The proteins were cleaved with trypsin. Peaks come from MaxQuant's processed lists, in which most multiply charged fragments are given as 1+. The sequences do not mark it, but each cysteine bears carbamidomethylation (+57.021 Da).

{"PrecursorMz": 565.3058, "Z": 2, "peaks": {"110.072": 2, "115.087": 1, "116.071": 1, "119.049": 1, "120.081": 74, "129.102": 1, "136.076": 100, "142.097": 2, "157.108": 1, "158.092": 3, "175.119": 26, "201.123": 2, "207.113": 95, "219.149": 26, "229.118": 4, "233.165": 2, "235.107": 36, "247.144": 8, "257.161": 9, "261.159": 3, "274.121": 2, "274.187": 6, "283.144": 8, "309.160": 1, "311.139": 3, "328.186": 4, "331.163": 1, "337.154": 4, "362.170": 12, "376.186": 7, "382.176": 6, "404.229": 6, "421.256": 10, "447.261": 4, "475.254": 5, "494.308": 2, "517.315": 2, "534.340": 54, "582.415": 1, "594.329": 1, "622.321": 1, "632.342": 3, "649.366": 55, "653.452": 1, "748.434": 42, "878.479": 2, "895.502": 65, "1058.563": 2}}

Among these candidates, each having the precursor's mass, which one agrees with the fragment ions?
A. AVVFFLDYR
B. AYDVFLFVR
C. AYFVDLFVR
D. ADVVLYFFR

The answer is C. Tally of matched b and y ions: 2 for A, 7 for B, 10 for C and 2 for D.

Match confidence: confident
Assignments:
immonium F	120.081
immonium Y	136.076
y1-H2O	157.108
y1-NH3	158.092
y1	175.119
internal DL-CO	201.123
a2	207.113
internal FV-CO	219.149
internal DL	229.118
internal LF-CO	233.165
b2	235.107
internal FV	247.144
y2-NH3	257.161
internal LF	261.159
y2	274.187
internal YF-CO	283.144
internal YF	311.139
internal VDL	328.186
internal FVD	362.170
internal DLF	376.186
b3	382.176
y3-NH3	404.229
y3	421.256
internal FVDL	475.254
y4-NH3	517.315
y4	534.340
y5-NH3	632.342
y5	649.366
y6	748.434
y7-NH3	878.479
y7	895.502
y8	1058.563